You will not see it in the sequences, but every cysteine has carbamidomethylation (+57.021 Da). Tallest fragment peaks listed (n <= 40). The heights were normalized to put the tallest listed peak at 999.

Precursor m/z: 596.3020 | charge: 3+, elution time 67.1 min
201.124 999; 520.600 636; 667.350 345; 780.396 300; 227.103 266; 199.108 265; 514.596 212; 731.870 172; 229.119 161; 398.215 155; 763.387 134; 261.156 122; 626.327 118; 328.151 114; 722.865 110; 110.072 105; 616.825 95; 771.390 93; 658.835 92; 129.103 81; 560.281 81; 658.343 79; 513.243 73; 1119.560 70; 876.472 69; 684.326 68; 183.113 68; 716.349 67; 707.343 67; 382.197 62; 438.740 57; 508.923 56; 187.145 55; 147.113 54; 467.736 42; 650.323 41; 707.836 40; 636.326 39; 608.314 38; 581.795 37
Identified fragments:
| m/z | ion |
|---|---|
| 129.103 | y1-H2O |
| 658.343 | b6 |
| 513.243 | y8-NH3++ |
| 147.113 | y1 |
Candidates, best first:
1. TEDALKSLENQTYFK (50%)
2. YGLVFFRQQEDQEK (10%)
Different peptides fit this precursor.
Observed mass: 1785.884 Da

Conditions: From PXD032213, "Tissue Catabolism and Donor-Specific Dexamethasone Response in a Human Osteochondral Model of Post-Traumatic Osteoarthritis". Source organism: Homo sapiens. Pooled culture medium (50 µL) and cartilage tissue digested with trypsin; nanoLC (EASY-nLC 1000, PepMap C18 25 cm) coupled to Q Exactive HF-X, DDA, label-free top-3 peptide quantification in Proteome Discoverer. Experimental condition: material: articular cartilage; clinical group: normal (Collins grade 0-1); treatment: no treatment; time: 21 days culture; medium: low-glucose phenol red-free DMEM. Proteins were digested with trypsin. Fragmentation was carried out by HCD, with Q Exactive HF-X as the instrument.